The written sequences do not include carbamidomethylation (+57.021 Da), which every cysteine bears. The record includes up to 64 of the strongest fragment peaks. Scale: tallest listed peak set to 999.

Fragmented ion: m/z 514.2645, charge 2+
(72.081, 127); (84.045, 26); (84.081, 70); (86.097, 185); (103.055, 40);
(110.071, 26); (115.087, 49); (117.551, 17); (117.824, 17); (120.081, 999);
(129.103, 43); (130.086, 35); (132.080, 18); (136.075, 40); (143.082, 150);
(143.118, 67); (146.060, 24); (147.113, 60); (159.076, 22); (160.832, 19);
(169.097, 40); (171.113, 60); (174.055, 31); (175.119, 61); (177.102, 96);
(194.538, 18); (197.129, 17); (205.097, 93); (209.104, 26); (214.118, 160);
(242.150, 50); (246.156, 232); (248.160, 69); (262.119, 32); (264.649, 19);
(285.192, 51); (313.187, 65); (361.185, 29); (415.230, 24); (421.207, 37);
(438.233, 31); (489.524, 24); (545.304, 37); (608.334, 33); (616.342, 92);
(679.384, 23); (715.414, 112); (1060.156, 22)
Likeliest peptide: FGGSAGLW[+3.9949]TK (likely, 75%) or none of these (unlikely, 25%)
Fragment matches:
84.081 → imm. K-NH3
86.097 → imm. L/I
120.081 → imm. F
129.103 → y1-H2O
130.086 → y1-NH3
143.118 → int. GL-CO
147.113 → y1
159.076 → int. SA
171.113 → int. GL
177.102 → a2
205.097 → b2
242.150 → int. AGL
248.160 → y2
262.119 → b3
361.185 → int. GLW[+3.9949]
421.207 → y3-NH3
438.233 → y3
608.334 → y5
679.384 → y6

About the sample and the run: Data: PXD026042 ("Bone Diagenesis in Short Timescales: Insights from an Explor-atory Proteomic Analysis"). Material from Rattus rattus was analysed. Digestion: trypsin. MS instrument: Q Exactive HF.